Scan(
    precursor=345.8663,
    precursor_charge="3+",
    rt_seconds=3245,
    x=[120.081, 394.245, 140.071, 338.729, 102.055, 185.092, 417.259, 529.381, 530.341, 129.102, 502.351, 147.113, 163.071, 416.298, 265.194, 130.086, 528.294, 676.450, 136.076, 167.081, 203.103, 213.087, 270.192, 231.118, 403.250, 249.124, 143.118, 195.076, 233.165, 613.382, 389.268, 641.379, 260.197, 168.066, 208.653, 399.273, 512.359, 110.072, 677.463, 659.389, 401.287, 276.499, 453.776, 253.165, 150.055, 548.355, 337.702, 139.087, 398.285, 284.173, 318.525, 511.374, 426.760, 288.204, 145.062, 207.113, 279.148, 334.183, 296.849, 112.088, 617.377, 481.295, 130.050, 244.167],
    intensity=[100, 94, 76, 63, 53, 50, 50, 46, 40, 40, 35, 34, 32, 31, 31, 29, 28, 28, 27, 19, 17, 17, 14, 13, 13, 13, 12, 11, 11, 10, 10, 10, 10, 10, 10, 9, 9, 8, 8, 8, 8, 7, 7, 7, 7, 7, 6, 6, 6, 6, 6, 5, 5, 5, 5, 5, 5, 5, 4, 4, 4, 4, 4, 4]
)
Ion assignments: 147.113 y(1) +K, 260.197 y(2) +L, 416.298 y(3) +R, 208.653 y(3)^2, 529.381 y(4) +L, 265.194 y(4)^2, 676.450 y(5) +F, 338.729 y(5)^2, 403.250 y(6)^2 +E, 453.776 y(7)^2 +T, 129.102 y(1)-H2O, 130.086 y(1)-NH3, 398.285 y(3)-H2O, 399.273 y(3)-NH3, 511.374 y(4)-H2O, 512.359 y(4)-NH3, 394.245 y(6)-H2O^2, 213.087 b(2)-H2O, 102.055 a(1), 203.103 a(2), 270.192 internal-LR, 417.259 internal-FLR, 530.341 internal-FLRL, 112.088 R-NH3 immonium, 120.081 F immonium
Proposed sequence: ETEFLRLK
Assignment confidence: high
PTMs: none
Molecular formula: C47H78N12O14
Calculated mass: 1034.5760 Da
Precursor error: +1.0 ppm
Matched intensity: 60%
Backbone bonds with an ion: 7 of 7
Precursor neutral mass: 1034.577 Da

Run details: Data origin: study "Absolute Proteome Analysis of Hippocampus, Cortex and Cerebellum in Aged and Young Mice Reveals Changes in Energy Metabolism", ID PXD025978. Organism(s): Mus musculus. Conditions of this sample: strain: C57BL/10J; extract: SDS lysate, MED FASP LysC and trypsin digest. Proteins were subjected to digestion with trypsin. The peptide ions were fragmented by HCD; the mass spectrometer was Q Exactive HF.